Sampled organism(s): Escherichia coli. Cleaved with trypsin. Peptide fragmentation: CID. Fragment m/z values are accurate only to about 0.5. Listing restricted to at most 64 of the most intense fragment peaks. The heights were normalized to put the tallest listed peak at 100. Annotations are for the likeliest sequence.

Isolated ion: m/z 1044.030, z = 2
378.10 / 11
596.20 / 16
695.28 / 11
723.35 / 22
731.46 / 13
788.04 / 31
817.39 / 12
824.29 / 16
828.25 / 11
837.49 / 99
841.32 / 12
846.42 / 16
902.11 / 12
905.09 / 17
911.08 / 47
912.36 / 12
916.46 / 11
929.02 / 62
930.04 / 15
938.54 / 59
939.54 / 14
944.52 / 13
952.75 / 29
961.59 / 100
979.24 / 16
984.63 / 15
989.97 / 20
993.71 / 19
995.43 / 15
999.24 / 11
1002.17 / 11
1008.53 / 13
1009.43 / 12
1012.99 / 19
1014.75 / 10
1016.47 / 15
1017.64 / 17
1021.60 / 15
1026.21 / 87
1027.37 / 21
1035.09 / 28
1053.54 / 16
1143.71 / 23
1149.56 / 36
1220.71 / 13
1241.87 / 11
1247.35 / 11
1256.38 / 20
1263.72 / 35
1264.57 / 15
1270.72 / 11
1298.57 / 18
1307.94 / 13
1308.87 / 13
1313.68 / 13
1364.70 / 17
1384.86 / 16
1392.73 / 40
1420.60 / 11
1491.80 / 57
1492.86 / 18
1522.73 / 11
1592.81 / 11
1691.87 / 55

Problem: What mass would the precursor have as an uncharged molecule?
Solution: 2086.045 Da, from (m/z − 1.00728) × 2.

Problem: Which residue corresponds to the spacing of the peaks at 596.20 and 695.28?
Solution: The gap amounts to 99.08; the matching residue is valine (V) at residue mass 99.07.

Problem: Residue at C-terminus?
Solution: Phenylalanine [F].

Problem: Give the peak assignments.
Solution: 378.10 [y(3)-18], 596.20 [y(5)], 695.28 [y(6)], 723.35 [b(8)], 824.29 [y(7) or b(9)], 938.54 [b(10)], 939.54 [b(10) M+1], 1016.47 [y(9)-18], 1035.09 [precursor-18^2], 1053.54 [b(11)], 1149.56 [y(10)], 1263.72 [y(11) or b(13)], 1364.70 [y(12)], 1392.73 [b(14)], 1491.80 [b(15)], 1492.86 [b(15) M+1], 1522.73 [y(14)], 1592.81 [b(16)], 1691.87 [b(17)]

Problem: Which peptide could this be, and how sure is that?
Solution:
* IVPPSASATNDPLEVTVETF [0.99]

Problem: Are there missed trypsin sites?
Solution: Missed cleavages: none.

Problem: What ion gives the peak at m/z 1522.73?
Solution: The peak at m/z 1522.73 comes from y(14), that is, the last 14 residues (SATNDPLEVTVETF), charge 1+.

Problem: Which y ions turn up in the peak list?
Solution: y5, y6, y10, y12 and y14.